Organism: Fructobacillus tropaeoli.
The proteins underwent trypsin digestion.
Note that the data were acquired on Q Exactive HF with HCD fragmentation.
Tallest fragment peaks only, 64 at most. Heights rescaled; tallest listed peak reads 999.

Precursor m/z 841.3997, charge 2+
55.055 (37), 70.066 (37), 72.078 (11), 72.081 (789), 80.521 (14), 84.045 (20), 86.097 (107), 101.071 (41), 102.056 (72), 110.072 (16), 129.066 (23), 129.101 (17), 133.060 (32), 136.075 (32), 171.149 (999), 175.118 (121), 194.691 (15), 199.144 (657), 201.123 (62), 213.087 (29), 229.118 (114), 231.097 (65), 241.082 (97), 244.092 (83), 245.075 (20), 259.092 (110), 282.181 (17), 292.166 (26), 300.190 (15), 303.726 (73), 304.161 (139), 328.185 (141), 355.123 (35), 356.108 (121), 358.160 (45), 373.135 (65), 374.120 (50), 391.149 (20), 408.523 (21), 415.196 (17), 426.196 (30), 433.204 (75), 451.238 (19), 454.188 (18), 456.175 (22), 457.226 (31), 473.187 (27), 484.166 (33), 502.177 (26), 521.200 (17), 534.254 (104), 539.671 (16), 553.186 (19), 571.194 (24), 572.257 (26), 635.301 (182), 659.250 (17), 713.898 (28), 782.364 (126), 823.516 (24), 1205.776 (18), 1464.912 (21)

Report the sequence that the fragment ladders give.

The precursor's neutral mass is 1680.785 Da, given m/z 841.3997 and charge 2+.

y series, C-terminal end first, starting from the mass of water plus a proton (19.018):
y1 175.118: +156.100 = R
y2 304.161: +129.043 = E
y3 433.204: +129.043 = E
y4 534.254: +101.050 = T
y5 635.301: +101.047 = T
y6 782.364: +147.063 = F
Subtract the last y ion from the whole peptide (MH+): 899.43 = a stretch that the mass alone does not identify

b ions read from the N-terminal end; the starting point is a proton (1.007):
b2 199.144: +198.137 = possibly V + V
b3 328.185: +129.041 = E
b4 457.226: +129.041 = E
b5 572.257: +115.031 = D

Between the cleavages of b 572.257 and y 782.364, by the precursor mass: 328.18 = a stretch that the mass alone does not identify

Combined: <gap 198.137>EED<gap 328.18>FTTEER. These steps give only the mass of each gap.

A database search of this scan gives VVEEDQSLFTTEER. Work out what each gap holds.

Gap 198.137 -> VV (198.137)
Gap 328.18 -> QSL (328.175)
Calculated mass 1680.784 Da; observed 1680.785 Da.

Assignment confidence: very strong
Ions assigned: immonium V 72.081; immonium E-H2O 84.045; immonium L/I 86.097; immonium Q 101.071; immonium E 102.056; a2 171.149; y1 175.118; b2 199.144; int. SL 201.123; int. TE-H2O 213.087; int. VE 229.118; int. TE 231.097; int. EE-H2O 241.082; int. DQ 244.092; int. ED 245.075; int. EE 259.092; a3 300.190; y2 304.161; b3 328.185; int. EDQ-H2O 355.123; int. EED-H2O 356.108; int. VEE 358.160; int. EDQ 373.135; int. EED 374.120; y3-H2O 415.196; y3 433.204; b4 457.226; int. VEED 473.187; int. EEDQ 502.177; y4 534.254; b5 572.257; y5 635.301; y6 782.364